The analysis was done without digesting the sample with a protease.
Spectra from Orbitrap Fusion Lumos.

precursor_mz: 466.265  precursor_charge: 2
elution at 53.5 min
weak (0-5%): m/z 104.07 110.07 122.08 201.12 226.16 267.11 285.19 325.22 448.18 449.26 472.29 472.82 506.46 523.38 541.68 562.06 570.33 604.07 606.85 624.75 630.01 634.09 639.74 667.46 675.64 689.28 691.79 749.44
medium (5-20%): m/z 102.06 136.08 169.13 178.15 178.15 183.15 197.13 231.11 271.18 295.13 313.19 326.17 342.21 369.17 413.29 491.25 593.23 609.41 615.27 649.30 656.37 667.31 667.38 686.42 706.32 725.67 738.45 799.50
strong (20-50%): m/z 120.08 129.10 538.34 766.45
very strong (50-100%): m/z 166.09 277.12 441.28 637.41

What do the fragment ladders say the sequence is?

The neutral mass of the precursor (m/z 466.265, 2+) is 930.515 Da.

The y-ion series, read from the C-terminus, with a start of 19.018 (water plus a proton):
y1 166.09: +147.07 = F
y2 295.13: +129.04 = E
y4 491.25: +196.12 = tentatively P + V, order unknown
What is left from the last y ion to MH+: 440.27 = a stretch that the mass alone does not identify

Take a proton (1.007) as the start and read the b series from the N-terminus:
b? 271.18: +270.17 = a stretch that the mass alone does not identify
b? 342.21: +71.03 = A
b? 441.28: +99.07 = V
b? 538.34: +97.06 = P
b? 637.41: +99.07 = V
b? 766.45: +129.04 = E
(MH+ - H2O) less the final b ion: 147.06 = F

Partial sequence: (270.17 Da)AVPVEF.

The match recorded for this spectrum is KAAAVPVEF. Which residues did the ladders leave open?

The gap of 270.17 is KAA, calculated 270.169.
Calculated mass 930.517 Da; observed 930.515 Da.

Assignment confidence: high
Peak identities: 441.28 is b5+ | 637.41 is b7+ | 277.12 is y2-H2O+ | 166.09 is y1+ | 120.08 is Imm-F | 538.34 is b6+ | 766.45 is b8+ | 326.17 is int(PVE) | 491.25 is y4+ | 413.29 is a5+ | 102.06 is Imm-E | 197.13 is int(VP) | 609.41 is a7+ | 169.13 is int(VP-CO) | 342.21 is b4+ | 295.13 is y2+ | 738.45 is a8+ | 271.18 is b3+ | 313.19 is int(AAAV)